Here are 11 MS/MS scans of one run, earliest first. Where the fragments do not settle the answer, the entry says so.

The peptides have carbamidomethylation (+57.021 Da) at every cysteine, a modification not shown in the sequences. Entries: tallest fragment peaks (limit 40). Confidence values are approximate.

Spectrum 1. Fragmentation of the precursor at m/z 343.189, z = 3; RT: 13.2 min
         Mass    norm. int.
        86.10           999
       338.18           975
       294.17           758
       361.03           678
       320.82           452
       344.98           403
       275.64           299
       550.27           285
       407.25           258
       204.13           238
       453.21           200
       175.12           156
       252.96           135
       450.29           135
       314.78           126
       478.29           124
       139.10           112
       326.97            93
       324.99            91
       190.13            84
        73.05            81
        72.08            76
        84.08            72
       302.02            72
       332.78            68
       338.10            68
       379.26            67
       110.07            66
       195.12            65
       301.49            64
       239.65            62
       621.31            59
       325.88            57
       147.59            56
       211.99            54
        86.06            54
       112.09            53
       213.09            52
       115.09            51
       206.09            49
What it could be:
1) RHLAPDYR | 99%
Interpreted peaks: {"imm. L/I": 86.10, "imm. H": 110.07, "imm. R-NH3": 112.09, "b2^2+": 147.59, "y1": 175.12, "b3-H2O^2+": 195.12, "b3^2+": 204.13, "PD internal": 213.09, "b4^2+": 239.65, "y4^2+": 275.64, "b2": 294.17, "y2": 338.18, "a3": 379.26, "b3": 407.25, "y3": 453.21, "b4": 478.29, "y4": 550.27, "y5": 621.31}

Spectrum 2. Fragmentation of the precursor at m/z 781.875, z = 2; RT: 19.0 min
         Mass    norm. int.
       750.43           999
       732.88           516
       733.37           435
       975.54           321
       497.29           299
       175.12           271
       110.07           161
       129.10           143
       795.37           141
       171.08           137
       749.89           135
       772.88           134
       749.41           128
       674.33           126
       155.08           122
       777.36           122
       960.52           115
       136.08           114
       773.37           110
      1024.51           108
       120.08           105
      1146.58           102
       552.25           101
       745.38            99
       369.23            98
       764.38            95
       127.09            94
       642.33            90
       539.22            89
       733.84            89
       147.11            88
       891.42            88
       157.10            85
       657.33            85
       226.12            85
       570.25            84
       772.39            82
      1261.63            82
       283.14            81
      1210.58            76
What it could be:
1) SQHGEPLLM(ox)EYSR | 90%
Interpreted peaks: {"imm. H": 110.07, "imm. Y": 136.08, "y1": 175.12, "b5": 539.22, "y11-CH4SO^2+": 642.33, "y11^2+": 674.33, "precursor-NH3^2+": 773.37, "y8-CH4SO": 960.52, "y8": 1024.51, "y10-CH4SO": 1146.58, "y10": 1210.58}

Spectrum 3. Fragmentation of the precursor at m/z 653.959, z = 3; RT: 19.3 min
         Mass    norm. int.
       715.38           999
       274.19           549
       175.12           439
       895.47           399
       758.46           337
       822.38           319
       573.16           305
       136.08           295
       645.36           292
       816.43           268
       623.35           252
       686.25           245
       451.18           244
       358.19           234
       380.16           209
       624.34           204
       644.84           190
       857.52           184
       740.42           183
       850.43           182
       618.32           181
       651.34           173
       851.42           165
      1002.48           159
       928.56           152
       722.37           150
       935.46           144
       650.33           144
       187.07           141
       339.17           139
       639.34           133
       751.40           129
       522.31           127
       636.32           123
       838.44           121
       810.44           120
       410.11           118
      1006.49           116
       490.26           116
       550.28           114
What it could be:
1) M(ox)M(ox)DYLQGSGETPQTDVR | 99%
Interpreted peaks: {"imm. Y": 136.08, "y1": 175.12, "GE internal": 187.07, "y2": 274.19, "y6^2+": 358.19, "b3": 410.11, "y4": 490.26, "y5": 618.32, "b5": 686.25, "y6": 715.38, "y7": 816.43, "y9": 1002.48}

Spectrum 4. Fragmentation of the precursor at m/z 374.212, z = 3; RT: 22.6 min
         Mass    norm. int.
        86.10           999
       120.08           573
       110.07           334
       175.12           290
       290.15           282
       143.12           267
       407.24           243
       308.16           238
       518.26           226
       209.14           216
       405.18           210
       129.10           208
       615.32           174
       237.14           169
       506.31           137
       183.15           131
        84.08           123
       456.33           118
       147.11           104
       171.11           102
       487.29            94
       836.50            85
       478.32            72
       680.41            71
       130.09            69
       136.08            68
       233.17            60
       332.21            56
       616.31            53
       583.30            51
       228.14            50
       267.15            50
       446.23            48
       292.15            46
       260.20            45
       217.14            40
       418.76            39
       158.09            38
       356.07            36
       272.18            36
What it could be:
1) HVLGVPLDDR | 99%
Interpreted peaks: {"imm. L/I": 86.10, "imm. H": 110.07, "LG-CO internal": 143.12, "y1-NH3": 158.09, "LG internal": 171.11, "y1": 175.12, "a2": 209.14, "b2": 237.14, "y2": 290.15, "y5^2+": 308.16, "b3-H2O": 332.21, "y3": 405.18, "b4": 407.24, "a5": 478.32, "b5": 506.31, "y4": 518.26, "y5": 615.32}

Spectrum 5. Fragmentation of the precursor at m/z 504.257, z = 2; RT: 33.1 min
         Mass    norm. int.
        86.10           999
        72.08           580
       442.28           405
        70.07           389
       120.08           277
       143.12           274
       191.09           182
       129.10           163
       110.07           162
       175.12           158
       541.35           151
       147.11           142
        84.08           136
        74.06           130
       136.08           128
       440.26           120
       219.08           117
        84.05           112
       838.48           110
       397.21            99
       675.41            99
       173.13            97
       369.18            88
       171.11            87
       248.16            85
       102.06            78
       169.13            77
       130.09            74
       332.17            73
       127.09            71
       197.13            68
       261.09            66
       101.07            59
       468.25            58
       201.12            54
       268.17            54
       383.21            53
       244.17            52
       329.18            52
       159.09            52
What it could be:
1) (ac)-AM(ox)VVSTWR | 45%
2) MERSNAATK | 20%
Interpreted peaks (top candidate): {"imm. V": 72.08, "imm. T": 74.06, "imm. W": 159.09, "y1": 175.12, "b2": 261.09, "a3": 332.17}

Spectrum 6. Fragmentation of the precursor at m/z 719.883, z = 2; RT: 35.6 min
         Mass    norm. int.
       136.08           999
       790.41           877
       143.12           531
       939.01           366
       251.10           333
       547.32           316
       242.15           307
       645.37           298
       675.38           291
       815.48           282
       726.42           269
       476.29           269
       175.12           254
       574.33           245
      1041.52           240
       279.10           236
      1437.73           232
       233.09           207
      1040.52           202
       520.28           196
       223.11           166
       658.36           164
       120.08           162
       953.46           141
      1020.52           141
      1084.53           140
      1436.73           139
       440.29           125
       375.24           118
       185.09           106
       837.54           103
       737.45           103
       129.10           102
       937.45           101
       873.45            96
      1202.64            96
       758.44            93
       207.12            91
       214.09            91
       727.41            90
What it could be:
1) AGLIFM(ox)PGTIQM(ox)K | 90%
Interpreted peaks: {"imm. F": 120.08, "y1-H2O": 129.10, "b3": 242.15, "y7-CH4SO": 726.42, "y7": 790.41, "y8-CH4SO": 873.45, "y8": 937.45, "y9-CH4SO": 1020.52, "y9": 1084.53}

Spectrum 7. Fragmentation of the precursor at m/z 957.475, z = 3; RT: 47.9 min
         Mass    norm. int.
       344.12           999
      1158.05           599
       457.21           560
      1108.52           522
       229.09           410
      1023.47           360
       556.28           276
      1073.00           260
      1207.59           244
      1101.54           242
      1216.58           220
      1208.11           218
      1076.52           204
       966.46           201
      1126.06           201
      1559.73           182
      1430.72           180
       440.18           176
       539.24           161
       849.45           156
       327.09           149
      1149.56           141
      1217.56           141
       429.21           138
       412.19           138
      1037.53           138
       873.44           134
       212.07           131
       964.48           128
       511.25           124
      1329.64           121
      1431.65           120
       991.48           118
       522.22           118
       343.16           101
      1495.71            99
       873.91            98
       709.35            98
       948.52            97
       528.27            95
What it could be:
1) NNDLVVAVNGESVETLDHDSVVEM(ox)IR | 99%
Interpreted peaks: {"b2-NH3": 212.07, "b2": 229.09, "b3-NH3": 327.09, "NDL internal": 343.16, "b3": 344.12, "a4": 429.21, "b4-NH3": 440.18, "b4": 457.21, "b5-NH3": 539.24, "b5": 556.28, "b7-NH3": 709.35, "y7": 849.45, "y15^2+": 873.44, "y8": 964.48, "y17^2+": 966.46, "y18-CH4SO^2+": 991.48, "y18^2+": 1023.47, "y19^2+": 1073.00, "y9": 1101.54, "y20^2+": 1108.52, "y21-NH3^2+": 1149.56, "y21^2+": 1158.05, "y22^2+": 1207.59, "y10": 1216.58, "y11": 1329.64, "y12": 1430.72, "y13": 1559.73}

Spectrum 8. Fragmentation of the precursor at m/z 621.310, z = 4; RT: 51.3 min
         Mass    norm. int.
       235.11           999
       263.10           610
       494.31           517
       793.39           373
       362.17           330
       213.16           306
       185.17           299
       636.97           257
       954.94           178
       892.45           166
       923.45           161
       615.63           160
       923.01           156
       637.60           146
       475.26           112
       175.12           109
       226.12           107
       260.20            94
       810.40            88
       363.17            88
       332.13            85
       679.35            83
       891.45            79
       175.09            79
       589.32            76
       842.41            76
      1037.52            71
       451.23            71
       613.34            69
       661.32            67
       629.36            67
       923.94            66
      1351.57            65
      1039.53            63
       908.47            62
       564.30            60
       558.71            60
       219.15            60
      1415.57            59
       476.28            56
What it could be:
1) DFVLVPQM(ox)SQHM(ox)EDWIPHLK | 90%
Interpreted peaks: {"VL-CO internal": 185.17, "VL internal": 213.16, "PQ internal": 226.12, "a2": 235.11, "y2": 260.20, "b2": 263.10, "b3": 362.17, "b4": 475.26, "y4": 494.31, "y15^3+": 636.97, "y10^2+": 661.32, "y15^2+": 954.94}

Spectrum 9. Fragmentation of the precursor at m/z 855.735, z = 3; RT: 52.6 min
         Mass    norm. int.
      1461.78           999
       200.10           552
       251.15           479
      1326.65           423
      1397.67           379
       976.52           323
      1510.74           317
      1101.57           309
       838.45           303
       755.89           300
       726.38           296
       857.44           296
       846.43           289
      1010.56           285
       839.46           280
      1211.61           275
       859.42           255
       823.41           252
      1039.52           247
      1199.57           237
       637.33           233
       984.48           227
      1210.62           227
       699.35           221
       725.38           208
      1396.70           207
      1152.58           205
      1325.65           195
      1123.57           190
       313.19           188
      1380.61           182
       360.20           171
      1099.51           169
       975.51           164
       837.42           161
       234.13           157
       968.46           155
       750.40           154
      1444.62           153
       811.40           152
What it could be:
1) M(ox)VIWGANAYVTDEDSM(ox)IYEGIR | 90%
Interpreted peaks: {"b3": 360.20, "y5": 637.33, "y6": 750.40, "b8": 859.42, "y8": 984.48, "y9": 1099.51, "y12": 1444.62}

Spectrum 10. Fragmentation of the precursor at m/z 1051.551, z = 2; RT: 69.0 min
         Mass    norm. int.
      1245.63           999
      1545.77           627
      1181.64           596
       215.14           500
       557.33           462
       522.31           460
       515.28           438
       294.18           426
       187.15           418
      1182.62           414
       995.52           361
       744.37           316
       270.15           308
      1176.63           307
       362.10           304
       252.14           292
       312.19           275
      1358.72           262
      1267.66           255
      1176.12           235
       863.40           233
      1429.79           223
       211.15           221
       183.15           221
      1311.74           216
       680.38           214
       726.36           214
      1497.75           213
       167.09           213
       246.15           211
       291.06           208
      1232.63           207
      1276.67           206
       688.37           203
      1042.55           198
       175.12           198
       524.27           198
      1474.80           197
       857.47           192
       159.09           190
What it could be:
1) ISGWTQALPDM(ox)VVSHLFGK | 60%
Interpreted peaks: {"imm. W": 159.09, "y6": 688.37, "b7-H2O": 726.36, "b7": 744.37, "precursor-H2O^2+": 1042.55, "y11": 1245.63, "y12": 1358.72}

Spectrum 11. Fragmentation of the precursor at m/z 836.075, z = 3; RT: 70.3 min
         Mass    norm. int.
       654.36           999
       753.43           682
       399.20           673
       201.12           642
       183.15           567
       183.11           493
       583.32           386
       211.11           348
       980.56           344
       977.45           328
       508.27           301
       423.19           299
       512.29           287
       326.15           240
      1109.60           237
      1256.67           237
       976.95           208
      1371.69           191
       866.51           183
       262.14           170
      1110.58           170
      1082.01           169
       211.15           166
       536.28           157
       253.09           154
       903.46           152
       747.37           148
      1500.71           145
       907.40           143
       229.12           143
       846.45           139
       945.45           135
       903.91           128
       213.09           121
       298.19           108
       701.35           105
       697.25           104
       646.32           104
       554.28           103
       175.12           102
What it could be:
1) EVDPIFGTM(ox)EDFENLVAAIHDK | 99%
Interpreted peaks: {"PI-CO internal": 183.15, "a2": 201.12, "b2-H2O": 211.11, "PI internal": 211.15, "DP internal": 213.09, "b2": 229.12, "HD internal": 253.09, "y2": 262.14, "y3": 399.20, "b4-H2O": 423.19, "y4": 512.29, "b5-H2O": 536.28, "b5": 554.28, "y5": 583.32, "y6": 654.36, "b6": 701.35, "y7": 753.43, "y8": 866.51, "y17^2+": 976.95, "y17^2+ 13C": 977.45, "y9": 980.56, "y19^2+": 1082.01, "y10": 1109.60, "y11": 1256.67, "y12": 1371.69}

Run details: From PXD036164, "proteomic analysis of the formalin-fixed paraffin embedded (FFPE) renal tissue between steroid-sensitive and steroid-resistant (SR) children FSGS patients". Source organism: Homo sapiens. Sample conditions: material: kidney biopsy, formalin-fixed paraffin-embedded; clinical group: focal segmental glomerulosclerosis (children). The digesting enzyme was trypsin. Instrument and fragmentation method: Q Exactive HF, HCD.